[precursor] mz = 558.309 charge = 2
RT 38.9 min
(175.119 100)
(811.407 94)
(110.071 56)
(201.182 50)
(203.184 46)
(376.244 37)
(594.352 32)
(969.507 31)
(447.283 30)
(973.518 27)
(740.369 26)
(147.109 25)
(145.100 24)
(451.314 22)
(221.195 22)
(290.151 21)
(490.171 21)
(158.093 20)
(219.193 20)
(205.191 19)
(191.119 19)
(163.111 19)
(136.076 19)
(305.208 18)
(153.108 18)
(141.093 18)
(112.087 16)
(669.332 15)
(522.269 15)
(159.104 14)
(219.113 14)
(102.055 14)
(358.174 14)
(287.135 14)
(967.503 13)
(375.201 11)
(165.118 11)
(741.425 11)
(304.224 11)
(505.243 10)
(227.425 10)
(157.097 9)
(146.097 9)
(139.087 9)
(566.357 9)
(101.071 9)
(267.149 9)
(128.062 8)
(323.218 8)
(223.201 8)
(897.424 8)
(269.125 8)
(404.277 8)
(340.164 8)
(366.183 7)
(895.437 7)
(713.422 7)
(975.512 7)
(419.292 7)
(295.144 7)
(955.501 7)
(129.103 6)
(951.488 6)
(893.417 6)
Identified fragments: 175.119 [y1 +R]; 375.201 [y3 +AE]; 522.269 [y4 +F]; 669.332 [y5 +F]; 740.369 [y6 +A]; 376.244 [b1 +[iTRAQ8plex]-A]; 447.283 [b2 +A]; 594.352 [b3 +F]; 741.425 [b4 +F]; 158.093 [y1-NH3]; 287.135 [y2-NH3]; 358.174 [y3-NH3]; 505.243 [y4-NH3]; 419.292 [a2]; 566.357 [a3]; 713.422 [a4]; 102.055 [Imm-E]; 112.087 [Imm-R-NH3]
What it could be: {"[iTRAQ8plex]-AAFFAER": "95%"}
Calculated mass: 1114.6078 Da
Matched intensity: 32%
Cleavages seen: 5 of 6
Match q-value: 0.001
Observed mass: 1114.603 Da
Residues the ladder does not order: A5-E6

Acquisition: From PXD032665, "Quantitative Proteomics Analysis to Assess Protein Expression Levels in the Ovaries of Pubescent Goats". This sample is of Capra hircus origin. Conditions of this sample: strain: Anhui white goat; material: ovary; itraq mix: prepubertal and pubertal ovaries. Digestion of the proteins employed trypsin. Run on Q Exactive HF.